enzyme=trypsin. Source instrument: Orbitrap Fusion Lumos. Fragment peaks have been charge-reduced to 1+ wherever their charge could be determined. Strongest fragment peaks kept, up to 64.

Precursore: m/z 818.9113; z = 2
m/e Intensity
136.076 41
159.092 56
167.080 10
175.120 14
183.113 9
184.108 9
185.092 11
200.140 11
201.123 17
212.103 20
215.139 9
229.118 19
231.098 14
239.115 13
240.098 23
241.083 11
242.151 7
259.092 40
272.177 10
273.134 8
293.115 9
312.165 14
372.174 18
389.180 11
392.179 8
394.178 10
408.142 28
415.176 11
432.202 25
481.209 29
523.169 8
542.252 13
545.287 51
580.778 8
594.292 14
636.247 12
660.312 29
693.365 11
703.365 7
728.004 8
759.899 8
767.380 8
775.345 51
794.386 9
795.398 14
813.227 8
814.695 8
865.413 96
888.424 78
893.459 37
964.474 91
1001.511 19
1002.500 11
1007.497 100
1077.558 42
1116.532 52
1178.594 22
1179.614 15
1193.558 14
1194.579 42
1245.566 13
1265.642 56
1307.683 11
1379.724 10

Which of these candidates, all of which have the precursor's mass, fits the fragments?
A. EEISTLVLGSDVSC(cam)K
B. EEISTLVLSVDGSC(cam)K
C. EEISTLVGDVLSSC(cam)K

Answer: C (EEISTLVGDVLSSC(cam)K). Ion matches (b and y): 8 for A, 8 for B and 11 for C.

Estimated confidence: almost certain
Annotation:
mz,ion
231.098,a2
241.083,b2-H2O
259.092,b2
372.174,b3
394.178,y3
481.209,y4
542.252,b5-H2O
594.292,y5
693.365,y6
865.413,y8
964.474,y9
1077.558,y10
1178.594,y11
1265.642,y12